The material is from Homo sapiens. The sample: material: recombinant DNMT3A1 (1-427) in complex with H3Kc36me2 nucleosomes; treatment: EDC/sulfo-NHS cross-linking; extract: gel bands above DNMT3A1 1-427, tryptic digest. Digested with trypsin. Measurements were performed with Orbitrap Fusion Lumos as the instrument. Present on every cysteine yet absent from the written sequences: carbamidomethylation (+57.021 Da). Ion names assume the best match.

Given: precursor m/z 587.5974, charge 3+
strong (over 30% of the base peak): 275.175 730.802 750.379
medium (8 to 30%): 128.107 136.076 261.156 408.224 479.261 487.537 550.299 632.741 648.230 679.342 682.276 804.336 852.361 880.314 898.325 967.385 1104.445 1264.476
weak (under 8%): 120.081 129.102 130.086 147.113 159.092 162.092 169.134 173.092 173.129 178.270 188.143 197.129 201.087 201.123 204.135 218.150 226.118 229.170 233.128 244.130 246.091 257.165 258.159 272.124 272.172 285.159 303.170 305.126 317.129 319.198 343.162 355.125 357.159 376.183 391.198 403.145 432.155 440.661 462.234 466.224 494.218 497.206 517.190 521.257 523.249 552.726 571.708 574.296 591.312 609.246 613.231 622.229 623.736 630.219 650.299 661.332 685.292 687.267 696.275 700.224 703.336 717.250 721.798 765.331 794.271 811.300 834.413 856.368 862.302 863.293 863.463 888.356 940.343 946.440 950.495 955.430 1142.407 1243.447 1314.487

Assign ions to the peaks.
y1 147.113 | y2 261.156 | y3 408.224 | y4 479.261 | y5 550.299 | y6 679.342 | y7 750.379 | y8 863.463 | y9 950.495 | b2 246.091 | b3 317.129 | b4 432.155 | b6 648.230 | b7 811.300 | b8 898.325 | y1-H2O 129.102 | y1-NH3 130.086 | y2-NH3 244.130 | y3-NH3 391.198 | y4-NH3 462.234 | y6-H2O 661.332 | b6-H2O 630.219 | b7-NH3 794.271 | b8-H2O 880.314 | internal-AEA 272.124 | internal-AEAA 343.162 | internal-ADTD 403.145 | F immonium 120.081 | Y immonium 136.076

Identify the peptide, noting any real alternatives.
* MNADTDYSIAEAAFNK (prob. 0.99)

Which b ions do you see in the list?
b2, b3, b4, b6, b7 and b8.

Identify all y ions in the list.
y1, y2, y3, y4, y5, y6, y7, y8 and y9.

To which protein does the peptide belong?
Maltose/maltodextrin-binding periplasmic protein (malE, P0AEX9, Escherichia coli), residues 230 to 245.